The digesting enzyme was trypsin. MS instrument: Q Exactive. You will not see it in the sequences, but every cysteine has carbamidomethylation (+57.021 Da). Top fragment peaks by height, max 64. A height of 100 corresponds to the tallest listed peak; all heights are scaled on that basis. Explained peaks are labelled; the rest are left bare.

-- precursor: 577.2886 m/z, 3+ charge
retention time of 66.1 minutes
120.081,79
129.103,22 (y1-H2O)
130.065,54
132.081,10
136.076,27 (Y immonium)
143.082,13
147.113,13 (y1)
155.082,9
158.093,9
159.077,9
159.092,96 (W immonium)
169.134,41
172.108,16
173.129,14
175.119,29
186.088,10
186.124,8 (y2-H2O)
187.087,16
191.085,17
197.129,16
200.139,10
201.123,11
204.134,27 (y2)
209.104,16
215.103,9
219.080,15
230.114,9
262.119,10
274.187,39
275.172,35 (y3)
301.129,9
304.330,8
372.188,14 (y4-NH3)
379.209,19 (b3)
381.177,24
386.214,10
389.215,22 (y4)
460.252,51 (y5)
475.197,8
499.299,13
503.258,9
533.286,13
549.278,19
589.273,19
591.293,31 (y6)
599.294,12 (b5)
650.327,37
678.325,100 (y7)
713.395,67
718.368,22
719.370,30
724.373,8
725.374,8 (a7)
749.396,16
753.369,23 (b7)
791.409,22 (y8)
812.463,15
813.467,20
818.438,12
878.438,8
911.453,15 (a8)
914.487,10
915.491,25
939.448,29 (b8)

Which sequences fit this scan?
1. LQHYGPGWLSMANAGK (very high)
Looks chimeric with: RTGAIVDVPVGQGMLGR (3+), giving 175.119 is y1; 386.214 is b4; 499.299 is b5; 533.286 is y5; 713.395 is b7; 718.368 is y7; 812.463 is b8; 914.487 is y9